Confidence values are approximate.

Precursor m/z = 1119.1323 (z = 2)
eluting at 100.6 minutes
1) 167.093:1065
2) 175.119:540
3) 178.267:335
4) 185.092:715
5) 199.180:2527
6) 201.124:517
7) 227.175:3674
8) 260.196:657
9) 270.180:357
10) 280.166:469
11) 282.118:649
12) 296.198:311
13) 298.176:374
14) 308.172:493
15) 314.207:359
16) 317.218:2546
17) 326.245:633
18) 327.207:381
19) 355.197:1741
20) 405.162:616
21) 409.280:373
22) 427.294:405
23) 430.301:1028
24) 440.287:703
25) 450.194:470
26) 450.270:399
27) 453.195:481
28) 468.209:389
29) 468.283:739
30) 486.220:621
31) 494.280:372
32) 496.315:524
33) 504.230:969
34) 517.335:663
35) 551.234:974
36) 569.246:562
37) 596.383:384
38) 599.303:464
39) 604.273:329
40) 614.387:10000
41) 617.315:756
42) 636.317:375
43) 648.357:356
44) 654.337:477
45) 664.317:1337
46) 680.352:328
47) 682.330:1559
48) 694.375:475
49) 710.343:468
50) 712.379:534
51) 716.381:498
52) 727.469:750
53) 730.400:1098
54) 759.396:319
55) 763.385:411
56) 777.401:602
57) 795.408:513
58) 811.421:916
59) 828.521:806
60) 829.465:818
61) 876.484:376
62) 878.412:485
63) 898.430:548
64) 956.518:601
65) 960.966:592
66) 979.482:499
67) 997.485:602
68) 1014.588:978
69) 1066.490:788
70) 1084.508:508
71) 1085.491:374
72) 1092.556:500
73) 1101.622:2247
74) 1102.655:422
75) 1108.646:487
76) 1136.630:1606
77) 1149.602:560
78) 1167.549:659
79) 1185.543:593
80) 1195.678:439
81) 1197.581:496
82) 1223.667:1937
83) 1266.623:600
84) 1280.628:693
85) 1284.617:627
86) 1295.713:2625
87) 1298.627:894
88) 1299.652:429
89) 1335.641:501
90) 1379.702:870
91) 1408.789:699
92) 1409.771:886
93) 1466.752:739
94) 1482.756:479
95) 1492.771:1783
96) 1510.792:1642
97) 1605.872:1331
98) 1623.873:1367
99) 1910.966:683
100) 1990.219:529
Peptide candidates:
1. ILVTSTDVIH[Carbamidomethyl]SWTIPSIGIK (0.90)
Theoretical neutral mass: 2236.2467 Da
Annotation: 185.092 [int PS] | 199.180 [a2] | 201.124 [int VT] | 227.175 [b2] | 260.196 [y2] | 280.166 [int IPS-H2O] | 282.118 [int H[Carbamidomethyl]S] | 296.198 [int LVT-H2O] | 298.176 [int IPS] | 308.172 [int IH[Carbamidomethyl]] | 314.207 [int LVT] | 317.218 [y3] | 326.245 [b3] | 355.197 [int PSIG] | 405.162 [int TSTD] | 409.280 [b4-H2O] | 427.294 [b4] | 430.301 [y4] | 468.283 [int PSIGI] | 496.315 [b5-H2O] | 517.335 [y5] | 569.246 [int H[Carbamidomethyl]SWT] | 596.383 [y6-H2O] | 614.387 [y6] | 648.357 [y11++] | 712.379 [b7-H2O] | 727.469 [y7] | 730.400 [b7] | 828.521 [y8] | 829.465 [b8] | 956.518 [y17++] | 1014.588 [y9] | 1101.622 [y10] | 1136.630 [b10] | 1223.667 [b11] | 1295.713 [y11] | 1408.789 [y12] | 1492.771 [b13-H2O] | 1510.792 [b13] | 1605.872 [b14-H2O] | 1623.873 [b14]

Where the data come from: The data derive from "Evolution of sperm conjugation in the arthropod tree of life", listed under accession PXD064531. Conditions of this sample: organism: Cuerna striata; material: spermatostyles (pooled from several males); extract: SDS-PAGE gel slice, in-gel tryptic digest; fraction: gel slice 4. Digestion enzyme: trypsin. Data were collected on Orbitrap Fusion Lumos.